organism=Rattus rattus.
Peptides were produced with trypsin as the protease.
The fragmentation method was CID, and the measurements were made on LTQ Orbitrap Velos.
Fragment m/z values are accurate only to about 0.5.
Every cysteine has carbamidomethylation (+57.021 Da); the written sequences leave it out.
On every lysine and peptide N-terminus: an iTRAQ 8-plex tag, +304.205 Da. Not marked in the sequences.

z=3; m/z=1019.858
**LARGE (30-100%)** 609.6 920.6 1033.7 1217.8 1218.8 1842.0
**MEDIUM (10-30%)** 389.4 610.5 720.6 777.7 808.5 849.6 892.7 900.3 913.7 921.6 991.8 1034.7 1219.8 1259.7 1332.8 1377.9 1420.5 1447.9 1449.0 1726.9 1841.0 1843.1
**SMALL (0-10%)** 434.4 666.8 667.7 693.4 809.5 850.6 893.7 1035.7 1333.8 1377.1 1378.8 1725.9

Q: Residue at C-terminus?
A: R, that is, arginine.

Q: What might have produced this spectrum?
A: ENTAEALPEGFFDDPEVDAKVR
Reliability: 0.99
Alternatives: nothing close

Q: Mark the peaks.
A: 389.4 -> y4^2, 434.4 -> b1, 609.6 -> y8^2, 720.6 -> b4, 777.7 -> y4, 849.6 -> b5, 850.6 -> b5 iso1, 892.7 -> y5, 893.7 -> y5 iso1, 900.3 -> y13^2, 920.6 -> b6, 921.6 -> b6 iso1, 991.8 -> y6, 1033.7 -> b7, 1034.7 -> b7 iso1, 1217.8 -> y8, 1218.8 -> y8 iso1, 1259.7 -> b9, 1332.8 -> y9, 1333.8 -> y9 iso1, 1447.9 -> y10, 1449.0 -> y10 iso1, 1725.9 -> b13, 1841.0 -> b14, 1842.0 -> b14 iso1

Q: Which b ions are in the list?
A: b1, b4, b5, b6, b7, b9, b13 and b14.

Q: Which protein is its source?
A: Zinc finger protein 830 (Znf830, Q3MHS2, Rattus norvegicus), residues 238 to 259.

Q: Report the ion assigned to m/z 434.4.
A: m/z 434.4 represents b1, namely the first residue (E), charge 1+.